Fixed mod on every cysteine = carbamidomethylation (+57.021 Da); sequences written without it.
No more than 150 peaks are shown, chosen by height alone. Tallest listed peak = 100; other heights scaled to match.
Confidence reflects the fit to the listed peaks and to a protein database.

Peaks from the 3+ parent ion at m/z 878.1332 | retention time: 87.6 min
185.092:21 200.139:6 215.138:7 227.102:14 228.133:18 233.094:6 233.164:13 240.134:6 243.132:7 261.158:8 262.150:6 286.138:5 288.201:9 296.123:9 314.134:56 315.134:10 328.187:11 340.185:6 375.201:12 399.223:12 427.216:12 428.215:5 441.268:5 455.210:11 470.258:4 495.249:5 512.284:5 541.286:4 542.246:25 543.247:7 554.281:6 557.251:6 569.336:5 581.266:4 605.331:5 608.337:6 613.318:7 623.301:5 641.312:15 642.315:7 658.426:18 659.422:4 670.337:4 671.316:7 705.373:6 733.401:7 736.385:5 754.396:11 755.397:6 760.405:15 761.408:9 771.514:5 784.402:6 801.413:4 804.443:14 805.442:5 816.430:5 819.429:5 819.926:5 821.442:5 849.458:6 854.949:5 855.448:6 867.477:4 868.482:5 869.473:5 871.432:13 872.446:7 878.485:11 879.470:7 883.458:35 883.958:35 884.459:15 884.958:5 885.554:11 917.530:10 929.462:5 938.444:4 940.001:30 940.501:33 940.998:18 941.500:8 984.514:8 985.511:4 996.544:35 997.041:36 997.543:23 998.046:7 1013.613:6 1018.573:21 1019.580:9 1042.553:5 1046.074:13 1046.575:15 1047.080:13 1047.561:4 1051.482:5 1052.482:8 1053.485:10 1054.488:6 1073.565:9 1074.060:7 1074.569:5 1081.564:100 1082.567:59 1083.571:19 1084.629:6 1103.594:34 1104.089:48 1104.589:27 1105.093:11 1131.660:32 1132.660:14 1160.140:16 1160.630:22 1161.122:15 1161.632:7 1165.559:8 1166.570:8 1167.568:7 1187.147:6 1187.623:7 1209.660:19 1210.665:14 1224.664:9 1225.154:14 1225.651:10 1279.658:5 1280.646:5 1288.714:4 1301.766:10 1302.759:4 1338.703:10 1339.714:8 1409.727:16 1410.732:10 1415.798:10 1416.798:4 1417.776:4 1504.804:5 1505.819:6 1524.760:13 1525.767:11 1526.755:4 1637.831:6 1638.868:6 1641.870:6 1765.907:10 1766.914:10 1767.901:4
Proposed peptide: SPEIDVLLGALDAEKPLSLEYGFR
Confidence: 99%
Modified residues: none | Monoisotopic mass: 2631.3796 Da | Bond coverage: 19 of 23 | Source protein: Sema domain-containing protein (A0A7M7QRF8) | Residues: 1097-1120 | Organism: Nasonia vitripennis | Order taken from the database: S1-P2, Y21-R24
What each peak is:
185.092  b2
215.138  internal EI-CO
227.102  internal PE
243.132  internal EI
286.138  a3
296.123  b3-H2O
314.134  b3
315.134  b3 M+1
328.187  internal IDV
340.185  internal PEI
399.223  a4
427.216  b4
441.268  internal IDVL
455.210  internal PEID
541.286  y9^2
542.246  b5
543.247  b5 M+1
554.281  internal PEIDV
605.331  y10^2
613.318  a6
623.301  b6-H2O
641.312  b6
642.315  b6 M+1
671.316  y5
705.373  y12^2
736.385  b7-H2O
754.396  b7
755.397  b7 M+1
784.402  y6
816.430  b16-NH3^2
819.429  y14^2
819.926  y14^2 M+1
849.458  b8-H2O
854.949  y15^2
855.448  y15^2 M+1
867.477  b8
871.432  y7
872.446  precursor-NH3^3
883.458  y16^2
883.958  y16^2 M+1
884.459  y16^2 M+2
884.958  y16^2 M+3
940.001  y17^2
940.501  y17^2 M+1
940.998  y17^2 M+2
941.500  y17^2 M+3
984.514  y8
985.511  y8 M+1
996.544  y18^2
997.041  y18^2 M+1
997.543  y18^2 M+2
998.046  y18^2 M+3
1046.074  b20^2
1046.575  b20^2 M+1
1047.080  b20^2 M+2
1081.564  y9
1082.567  y9 M+1
1083.571  y9 M+2
1103.594  y20^2
1104.089  y20^2 M+1
1104.589  y20^2 M+2
1105.093  y20^2 M+3
1160.140  y21^2
1209.660  y10
1210.665  y10 M+1
1224.664  y22^2
1338.703  y11
1339.714  y11 M+1
1409.727  y12
1410.732  y12 M+1
1524.760  y13
1525.767  y13 M+1
1637.831  y14
1765.907  y16
1766.914  y16 M+1

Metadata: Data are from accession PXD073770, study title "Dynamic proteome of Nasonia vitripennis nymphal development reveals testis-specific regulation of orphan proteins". Material from Nasonia vitripennis was analysed. The proteins underwent trypsin digestion. The measurements were made on Q Exactive HF.